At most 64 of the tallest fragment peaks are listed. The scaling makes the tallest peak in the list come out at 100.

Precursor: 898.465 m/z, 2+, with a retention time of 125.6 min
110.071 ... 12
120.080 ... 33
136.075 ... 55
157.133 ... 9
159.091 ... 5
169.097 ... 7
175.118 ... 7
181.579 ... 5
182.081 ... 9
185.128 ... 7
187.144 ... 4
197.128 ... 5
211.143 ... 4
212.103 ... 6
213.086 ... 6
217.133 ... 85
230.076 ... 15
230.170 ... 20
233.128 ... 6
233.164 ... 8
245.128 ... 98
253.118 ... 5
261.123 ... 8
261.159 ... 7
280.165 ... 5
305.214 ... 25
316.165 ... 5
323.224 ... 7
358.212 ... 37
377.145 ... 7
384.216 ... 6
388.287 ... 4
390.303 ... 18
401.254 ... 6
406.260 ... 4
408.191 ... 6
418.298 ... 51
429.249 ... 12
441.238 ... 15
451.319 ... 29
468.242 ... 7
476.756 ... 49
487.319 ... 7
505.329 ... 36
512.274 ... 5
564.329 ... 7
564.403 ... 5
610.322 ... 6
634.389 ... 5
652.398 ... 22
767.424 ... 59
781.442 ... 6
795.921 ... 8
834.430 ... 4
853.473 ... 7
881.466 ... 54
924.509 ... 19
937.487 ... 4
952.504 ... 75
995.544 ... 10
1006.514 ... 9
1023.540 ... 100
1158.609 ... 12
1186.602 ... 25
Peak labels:
1023.540: b7
245.128: PF internal
217.133: PF-CO internal
952.504: b6
767.424: b4
136.075: imm. Y
881.466: b5
418.298: b1
358.212: PFL internal
505.329: b2
120.080: imm. F
305.214: cleaved tag
1186.602: b8
652.398: b3
924.509: a6
390.303: a1
230.076: DN internal
1158.609: a8
429.249: PFLA internal
995.544: a7
1006.514: b7-NH3
182.081: y1
157.133: LA-CO internal
233.164: FL-CO internal
261.123: YP internal
185.128: LA internal
377.145: FDN internal
853.473: a5
261.159: FL internal
487.319: b2-H2O
233.128: YP-CO internal
408.191: YPF internal
610.322: y5
634.389: b3-H2O
253.118: y2
Putative peptide: [TMTpro]-LSFDNAAYPFLAY
Probability: 0.99
Other possibilities: nothing close
PTMs: a TMTpro tag on the N-terminus; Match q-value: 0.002; Taxon: Mus musculus; Cleavage: one end was not made by the enzyme

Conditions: Sample organism: Mus musculus. Sample conditions: material: chondrocytes; extract: total protein (unenriched); fraction: 02. The sample was digested using trypsin. Run on Orbitrap Fusion Lumos.